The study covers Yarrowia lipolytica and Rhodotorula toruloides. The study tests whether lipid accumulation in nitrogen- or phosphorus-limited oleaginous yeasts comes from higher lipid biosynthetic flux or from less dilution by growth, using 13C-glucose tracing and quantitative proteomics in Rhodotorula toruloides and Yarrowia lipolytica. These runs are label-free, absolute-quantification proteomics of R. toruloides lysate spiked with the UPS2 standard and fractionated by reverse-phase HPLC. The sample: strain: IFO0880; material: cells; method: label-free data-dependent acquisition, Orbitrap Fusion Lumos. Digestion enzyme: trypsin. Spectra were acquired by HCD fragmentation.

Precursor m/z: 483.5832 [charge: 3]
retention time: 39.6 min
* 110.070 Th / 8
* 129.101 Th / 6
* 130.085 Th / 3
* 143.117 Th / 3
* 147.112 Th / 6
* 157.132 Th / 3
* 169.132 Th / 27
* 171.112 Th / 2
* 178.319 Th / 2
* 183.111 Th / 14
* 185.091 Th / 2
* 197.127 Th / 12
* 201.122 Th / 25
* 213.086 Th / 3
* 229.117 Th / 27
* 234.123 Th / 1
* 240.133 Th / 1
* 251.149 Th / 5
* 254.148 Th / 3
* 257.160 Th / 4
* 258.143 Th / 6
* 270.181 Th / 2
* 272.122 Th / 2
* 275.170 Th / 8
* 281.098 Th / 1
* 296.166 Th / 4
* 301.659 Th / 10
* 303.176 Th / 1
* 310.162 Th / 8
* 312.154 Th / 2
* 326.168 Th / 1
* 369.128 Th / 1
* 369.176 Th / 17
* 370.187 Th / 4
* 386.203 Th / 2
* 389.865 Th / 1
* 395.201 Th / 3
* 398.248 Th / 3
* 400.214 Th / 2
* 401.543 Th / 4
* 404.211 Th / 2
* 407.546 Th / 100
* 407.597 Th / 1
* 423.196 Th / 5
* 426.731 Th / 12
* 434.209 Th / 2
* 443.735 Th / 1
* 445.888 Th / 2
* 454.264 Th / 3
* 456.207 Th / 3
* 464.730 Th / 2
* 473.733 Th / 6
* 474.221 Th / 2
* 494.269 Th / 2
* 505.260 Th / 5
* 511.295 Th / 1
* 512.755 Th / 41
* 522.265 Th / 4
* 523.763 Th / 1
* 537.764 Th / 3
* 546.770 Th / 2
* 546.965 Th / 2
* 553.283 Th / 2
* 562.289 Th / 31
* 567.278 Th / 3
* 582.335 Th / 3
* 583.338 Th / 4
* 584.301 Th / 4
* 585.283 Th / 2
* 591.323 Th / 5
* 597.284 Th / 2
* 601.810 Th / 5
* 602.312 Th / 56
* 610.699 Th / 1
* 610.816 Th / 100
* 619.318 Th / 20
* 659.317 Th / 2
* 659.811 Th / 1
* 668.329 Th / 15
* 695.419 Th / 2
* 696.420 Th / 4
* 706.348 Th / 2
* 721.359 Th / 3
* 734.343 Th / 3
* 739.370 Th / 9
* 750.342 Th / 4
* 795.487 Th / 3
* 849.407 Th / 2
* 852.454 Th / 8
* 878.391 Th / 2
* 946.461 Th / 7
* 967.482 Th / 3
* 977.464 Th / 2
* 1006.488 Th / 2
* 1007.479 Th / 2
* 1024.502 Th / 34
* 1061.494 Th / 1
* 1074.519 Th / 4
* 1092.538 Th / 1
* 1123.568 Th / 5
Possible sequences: {"LDPRDALSTQGYL": "medium"}
Identified fragments:
* 407.546 = y11+++
* 610.816 = y11++
* 602.312 = y11-NH3++
* 562.289 = y10++
* 229.117 = b2
* 201.122 = a2
* 668.329 = b6
* 852.454 = y8
* 601.810 = y11-H2O++
* 1123.568 = y10
* 967.482 = y9
* 597.284 = b5
* 659.317 = b12++
* 445.888 = y12+++
* 553.283 = y10-H2O++
* 659.811 = y12-NH3++
* 326.168 = b3